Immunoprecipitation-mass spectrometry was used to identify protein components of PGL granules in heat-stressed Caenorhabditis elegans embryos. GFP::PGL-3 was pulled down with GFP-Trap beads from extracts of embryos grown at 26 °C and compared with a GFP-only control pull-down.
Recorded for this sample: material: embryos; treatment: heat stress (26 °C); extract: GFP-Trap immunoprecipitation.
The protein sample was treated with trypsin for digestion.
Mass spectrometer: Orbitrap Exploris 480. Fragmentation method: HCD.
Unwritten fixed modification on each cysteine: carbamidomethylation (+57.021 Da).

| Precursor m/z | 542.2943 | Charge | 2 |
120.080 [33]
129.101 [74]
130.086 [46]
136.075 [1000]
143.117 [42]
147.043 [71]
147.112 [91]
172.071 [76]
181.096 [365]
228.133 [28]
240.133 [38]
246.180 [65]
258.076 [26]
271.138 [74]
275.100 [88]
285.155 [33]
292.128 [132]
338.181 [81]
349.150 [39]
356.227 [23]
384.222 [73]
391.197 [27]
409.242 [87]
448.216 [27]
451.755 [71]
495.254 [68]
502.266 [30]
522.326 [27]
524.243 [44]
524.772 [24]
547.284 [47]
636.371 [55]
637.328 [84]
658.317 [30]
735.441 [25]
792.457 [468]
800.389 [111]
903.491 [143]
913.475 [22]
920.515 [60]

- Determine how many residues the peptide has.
  Number of residues: 9.

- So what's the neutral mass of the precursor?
  1082.574 Da, found by subtracting 1.00728 from the m/z and multiplying the difference by 2.

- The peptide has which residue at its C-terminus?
  K = lysine.

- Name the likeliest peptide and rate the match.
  {"YQGVNLYVK": 0.99}

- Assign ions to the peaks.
  129.101 y1-H2O, 130.086 y1-NH3, 136.075 imm Y, 147.112 y1, 228.133 int NL, 246.180 y2, 271.138 int GVN, 275.100 b2-NH3, 285.155 int QGV, 292.128 b2, 349.150 b3, 384.222 int GVNL, 391.197 int NLY, 409.242 y3, 448.216 b4, 522.326 y4, 636.371 y5, 658.317 b6-NH3, 735.441 y6, 792.457 y7, 903.491 y8-NH3, 920.515 y8